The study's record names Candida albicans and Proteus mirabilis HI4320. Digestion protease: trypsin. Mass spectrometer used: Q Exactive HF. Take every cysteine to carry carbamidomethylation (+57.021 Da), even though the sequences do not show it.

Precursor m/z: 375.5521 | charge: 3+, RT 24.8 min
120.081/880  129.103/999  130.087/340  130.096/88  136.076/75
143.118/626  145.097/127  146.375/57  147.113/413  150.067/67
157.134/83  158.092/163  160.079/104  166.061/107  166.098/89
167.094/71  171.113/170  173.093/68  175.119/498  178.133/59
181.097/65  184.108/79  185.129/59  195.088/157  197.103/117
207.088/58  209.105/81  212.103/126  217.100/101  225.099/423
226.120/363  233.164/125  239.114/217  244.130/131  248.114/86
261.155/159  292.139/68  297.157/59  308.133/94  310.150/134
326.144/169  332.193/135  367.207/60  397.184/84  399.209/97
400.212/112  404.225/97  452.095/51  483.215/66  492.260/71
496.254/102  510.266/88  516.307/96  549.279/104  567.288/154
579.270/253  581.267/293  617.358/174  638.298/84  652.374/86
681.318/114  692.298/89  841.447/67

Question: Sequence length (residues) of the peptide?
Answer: It contains 11 residues.

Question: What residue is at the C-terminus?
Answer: That is lysine (K).

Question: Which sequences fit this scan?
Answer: LGISHTAIANK
Confidence in the match: 99%
Alternative assignments: none

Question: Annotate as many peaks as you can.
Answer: 147.113 -> y1, 261.155 -> y2, 332.193 -> y3, 516.307 -> y5, 617.358 -> y6, 841.447 -> y8, 171.113 -> b2, 129.103 -> y1-H2O, 130.087 -> y1-NH3, 244.130 -> y2-NH3, 143.118 -> a2, 292.139 -> int HTA-H2O, 308.133 -> int SHT-H2O, 310.150 -> int HTA, 326.144 -> int SHT, 397.184 -> int SHTA

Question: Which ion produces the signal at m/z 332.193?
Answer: m/z: 332.193 | Ion: y3 | Description: the last 3 residues (ANK), charge 1+

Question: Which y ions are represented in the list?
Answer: y1, y2, y3, y5, y6 and y8.